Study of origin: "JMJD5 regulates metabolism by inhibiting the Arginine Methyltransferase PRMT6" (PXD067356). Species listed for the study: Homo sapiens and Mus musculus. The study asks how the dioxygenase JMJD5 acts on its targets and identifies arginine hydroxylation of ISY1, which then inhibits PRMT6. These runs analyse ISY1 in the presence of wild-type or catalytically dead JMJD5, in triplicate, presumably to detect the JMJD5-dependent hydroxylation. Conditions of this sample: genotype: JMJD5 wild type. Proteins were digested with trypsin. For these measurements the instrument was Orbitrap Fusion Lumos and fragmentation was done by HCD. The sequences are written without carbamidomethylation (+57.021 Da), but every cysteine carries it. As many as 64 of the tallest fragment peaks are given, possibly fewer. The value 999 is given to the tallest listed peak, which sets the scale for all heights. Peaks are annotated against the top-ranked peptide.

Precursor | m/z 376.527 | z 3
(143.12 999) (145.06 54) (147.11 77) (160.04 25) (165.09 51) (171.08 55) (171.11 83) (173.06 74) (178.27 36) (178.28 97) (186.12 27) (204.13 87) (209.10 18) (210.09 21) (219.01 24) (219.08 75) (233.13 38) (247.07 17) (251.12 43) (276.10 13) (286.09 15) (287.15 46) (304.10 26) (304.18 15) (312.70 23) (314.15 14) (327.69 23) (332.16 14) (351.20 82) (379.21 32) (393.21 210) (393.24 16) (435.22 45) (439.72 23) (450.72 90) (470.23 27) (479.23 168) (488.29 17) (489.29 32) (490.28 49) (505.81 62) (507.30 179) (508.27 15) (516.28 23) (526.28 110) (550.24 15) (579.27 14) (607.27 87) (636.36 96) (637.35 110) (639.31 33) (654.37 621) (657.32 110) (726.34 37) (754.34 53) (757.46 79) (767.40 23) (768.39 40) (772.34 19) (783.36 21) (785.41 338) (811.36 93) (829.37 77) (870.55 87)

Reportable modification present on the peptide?
No, there is none to report.

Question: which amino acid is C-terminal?
Lysine, symbol K.

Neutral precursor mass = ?
The expression (m/z − 1.00728) × 3 evaluates to 1126.559 Da.

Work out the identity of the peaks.
- 147.11: y1 +K
- 204.13: y2 +G
- 351.20: y3 +F
- 507.30: y4 +R
- 654.37: y5 +F
- 327.69: y5^2
- 785.41: y6 +M
- 393.21: y6^2
- 450.72: y7^2 +D
- 479.23: y8^2 +G
- 171.11: b2 +GL
- 186.12: y2-H2O
- 489.29: y4-H2O
- 490.28: y4-NH3
- 637.35: y5-NH3
- 768.39: y6-NH3
- 470.23: y8-H2O^2
- 143.12: a2
- 145.06: internal GD-CO
- 173.06: internal GD
- 219.08: internal DM-CO
- 247.07: internal DM
- 304.10: internal GDM
- 304.18: internal FR
- 435.22: internal MFR
- 508.27: internal FRFG
- 550.24: internal DMFR

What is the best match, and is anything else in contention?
{"GLGDMFRFGK": 0.99}

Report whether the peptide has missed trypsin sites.
Total missed: 1 (after R7).

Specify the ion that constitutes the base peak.
Ion: a2. m/z: 143.12. Corresponds to the first 2 residues (GL), charge 1+, minus CO.